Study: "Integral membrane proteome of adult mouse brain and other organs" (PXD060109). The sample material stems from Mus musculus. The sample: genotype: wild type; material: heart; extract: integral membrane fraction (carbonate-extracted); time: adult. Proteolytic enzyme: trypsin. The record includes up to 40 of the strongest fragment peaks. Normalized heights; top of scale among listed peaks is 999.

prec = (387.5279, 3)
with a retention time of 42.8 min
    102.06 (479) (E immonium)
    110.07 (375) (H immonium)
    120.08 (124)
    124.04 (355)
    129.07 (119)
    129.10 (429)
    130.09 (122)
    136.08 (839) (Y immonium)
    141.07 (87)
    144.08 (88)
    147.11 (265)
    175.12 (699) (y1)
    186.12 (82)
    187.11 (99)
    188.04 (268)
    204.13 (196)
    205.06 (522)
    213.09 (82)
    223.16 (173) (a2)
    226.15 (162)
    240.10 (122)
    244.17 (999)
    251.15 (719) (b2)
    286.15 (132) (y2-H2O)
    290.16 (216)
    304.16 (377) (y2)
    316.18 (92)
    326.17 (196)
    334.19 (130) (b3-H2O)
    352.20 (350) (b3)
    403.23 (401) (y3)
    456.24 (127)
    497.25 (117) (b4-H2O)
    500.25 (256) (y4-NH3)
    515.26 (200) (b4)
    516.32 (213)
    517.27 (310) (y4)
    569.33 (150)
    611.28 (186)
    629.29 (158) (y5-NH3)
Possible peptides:
- HLTYENVER (confidence 0.99)
Calculated monoisotopic mass: 1159.5622 Da | Precursor mass error: -0.3 ppm | Share of listed intensity explained: 52% | Observed mass: 1159.562 Da